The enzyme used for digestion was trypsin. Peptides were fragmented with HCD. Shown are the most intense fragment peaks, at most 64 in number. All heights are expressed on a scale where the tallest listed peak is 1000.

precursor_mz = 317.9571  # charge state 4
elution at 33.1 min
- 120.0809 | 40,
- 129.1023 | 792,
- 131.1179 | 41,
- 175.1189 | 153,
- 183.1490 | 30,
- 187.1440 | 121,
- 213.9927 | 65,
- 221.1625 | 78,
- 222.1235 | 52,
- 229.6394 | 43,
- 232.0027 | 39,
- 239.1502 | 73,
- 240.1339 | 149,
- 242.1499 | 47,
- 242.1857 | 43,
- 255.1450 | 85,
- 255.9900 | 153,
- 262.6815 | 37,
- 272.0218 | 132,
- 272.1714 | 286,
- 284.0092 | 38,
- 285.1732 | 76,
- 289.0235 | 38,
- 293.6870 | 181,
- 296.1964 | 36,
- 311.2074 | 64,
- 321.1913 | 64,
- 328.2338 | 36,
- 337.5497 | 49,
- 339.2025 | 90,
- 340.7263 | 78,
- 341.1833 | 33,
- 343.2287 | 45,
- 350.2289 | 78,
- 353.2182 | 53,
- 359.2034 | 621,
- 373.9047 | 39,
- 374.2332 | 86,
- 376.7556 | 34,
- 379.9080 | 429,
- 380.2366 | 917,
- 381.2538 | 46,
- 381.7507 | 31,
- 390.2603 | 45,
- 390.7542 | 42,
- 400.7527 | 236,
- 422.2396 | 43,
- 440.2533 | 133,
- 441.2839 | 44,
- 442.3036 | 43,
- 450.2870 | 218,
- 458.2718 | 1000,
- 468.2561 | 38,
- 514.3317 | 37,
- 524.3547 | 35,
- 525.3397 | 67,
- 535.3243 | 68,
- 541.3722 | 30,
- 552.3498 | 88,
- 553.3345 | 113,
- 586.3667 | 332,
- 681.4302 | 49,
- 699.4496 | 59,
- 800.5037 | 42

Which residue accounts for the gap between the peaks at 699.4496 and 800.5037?
gap=101.0541; residue=threonine (T); residue mass=101.0477

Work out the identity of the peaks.
175.12 y1, 229.64 y4 2+, 242.15 b2, 242.19 internal LK, 255.15 y2-NH3, 272.17 y2, 285.17 y5-NH3 2+, 293.69 y5 2+, 343.23 y9 3+, 350.23 y6 2+, 353.22 b3-NH3, 359.20 y3, 400.75 y7 2+, 441.28 y8-H2O 2+, 442.30 internal KVTL, 450.29 y8 2+, 458.27 y4, 514.33 y9 2+, 552.35 b5-H2O, 553.33 b5-NH3, 586.37 y5, 699.45 y6, 800.50 y7

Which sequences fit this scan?
* LQKVTLKVSPR	high

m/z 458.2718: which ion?
The m/z 458.2718 peak is y4, meaning the last 4 residues (VSPR), charge 1+.